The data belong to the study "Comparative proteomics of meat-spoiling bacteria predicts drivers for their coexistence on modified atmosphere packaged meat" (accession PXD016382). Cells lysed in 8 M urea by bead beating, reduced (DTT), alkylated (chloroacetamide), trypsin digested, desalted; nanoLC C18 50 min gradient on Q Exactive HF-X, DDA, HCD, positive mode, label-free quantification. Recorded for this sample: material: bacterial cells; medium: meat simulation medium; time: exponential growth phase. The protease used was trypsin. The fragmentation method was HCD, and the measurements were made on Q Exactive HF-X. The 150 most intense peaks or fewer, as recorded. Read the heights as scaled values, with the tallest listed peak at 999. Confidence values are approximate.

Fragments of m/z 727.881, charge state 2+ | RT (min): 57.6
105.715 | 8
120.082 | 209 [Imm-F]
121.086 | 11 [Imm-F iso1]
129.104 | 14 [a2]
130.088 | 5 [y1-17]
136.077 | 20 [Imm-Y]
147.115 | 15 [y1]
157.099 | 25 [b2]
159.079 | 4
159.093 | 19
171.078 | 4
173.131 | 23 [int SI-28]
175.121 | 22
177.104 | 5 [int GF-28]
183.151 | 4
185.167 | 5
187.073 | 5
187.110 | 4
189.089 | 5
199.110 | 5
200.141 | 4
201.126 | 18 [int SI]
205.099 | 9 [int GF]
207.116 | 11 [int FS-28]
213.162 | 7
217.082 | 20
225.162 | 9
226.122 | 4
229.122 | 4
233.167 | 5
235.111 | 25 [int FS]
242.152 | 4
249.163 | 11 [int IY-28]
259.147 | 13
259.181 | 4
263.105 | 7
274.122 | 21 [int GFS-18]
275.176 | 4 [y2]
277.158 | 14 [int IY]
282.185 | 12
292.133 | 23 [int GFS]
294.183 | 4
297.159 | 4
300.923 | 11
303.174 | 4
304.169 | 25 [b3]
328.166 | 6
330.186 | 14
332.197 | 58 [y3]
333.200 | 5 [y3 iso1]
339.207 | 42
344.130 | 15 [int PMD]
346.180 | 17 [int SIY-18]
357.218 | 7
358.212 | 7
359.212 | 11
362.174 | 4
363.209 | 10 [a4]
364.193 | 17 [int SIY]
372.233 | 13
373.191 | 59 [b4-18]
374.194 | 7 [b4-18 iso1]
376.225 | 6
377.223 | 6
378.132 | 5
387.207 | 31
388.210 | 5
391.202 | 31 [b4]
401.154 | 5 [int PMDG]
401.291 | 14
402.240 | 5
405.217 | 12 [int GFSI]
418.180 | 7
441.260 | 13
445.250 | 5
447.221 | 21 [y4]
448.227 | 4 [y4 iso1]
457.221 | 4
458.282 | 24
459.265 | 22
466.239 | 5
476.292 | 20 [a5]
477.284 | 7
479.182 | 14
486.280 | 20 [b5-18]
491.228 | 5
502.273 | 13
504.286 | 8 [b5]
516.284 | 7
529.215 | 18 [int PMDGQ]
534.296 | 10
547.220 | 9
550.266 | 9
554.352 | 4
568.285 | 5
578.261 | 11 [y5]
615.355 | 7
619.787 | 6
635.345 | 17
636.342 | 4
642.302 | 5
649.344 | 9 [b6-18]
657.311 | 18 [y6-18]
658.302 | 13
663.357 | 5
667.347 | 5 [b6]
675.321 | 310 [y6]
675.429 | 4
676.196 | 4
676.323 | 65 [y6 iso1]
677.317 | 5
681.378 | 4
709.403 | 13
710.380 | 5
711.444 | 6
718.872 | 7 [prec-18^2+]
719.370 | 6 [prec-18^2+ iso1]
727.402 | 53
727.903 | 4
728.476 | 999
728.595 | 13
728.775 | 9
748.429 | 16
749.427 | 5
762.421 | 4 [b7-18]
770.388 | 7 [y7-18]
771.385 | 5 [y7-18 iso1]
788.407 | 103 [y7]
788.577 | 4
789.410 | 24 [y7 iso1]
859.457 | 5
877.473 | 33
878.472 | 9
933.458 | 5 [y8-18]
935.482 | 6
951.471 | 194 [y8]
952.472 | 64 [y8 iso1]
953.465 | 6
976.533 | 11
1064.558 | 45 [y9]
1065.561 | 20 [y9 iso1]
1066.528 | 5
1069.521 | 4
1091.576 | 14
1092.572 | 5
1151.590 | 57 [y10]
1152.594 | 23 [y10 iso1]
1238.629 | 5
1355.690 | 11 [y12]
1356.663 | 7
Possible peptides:
1. VGFSIYLPMDGQK 99%
Modifications: none
Calculated monoisotopic mass: 1453.7275 Da
Share of listed intensity explained: 49%
Bonds covered: 12 of 12
Protein: Flp pilus assembly complex ATPase component TadA (tadA, A0A9Q3SUE4)
Residues whose order the peaks leave open: none
Probably co-isolated: TDFDVELTSAGTAK/2 at m/z 727.86, with 217.082 b2 | 376.225 y4 | 479.182 b4 | 534.296 y6 | 635.345 y7 | 748.429 y8 | 877.473 y9 | 1091.576 y11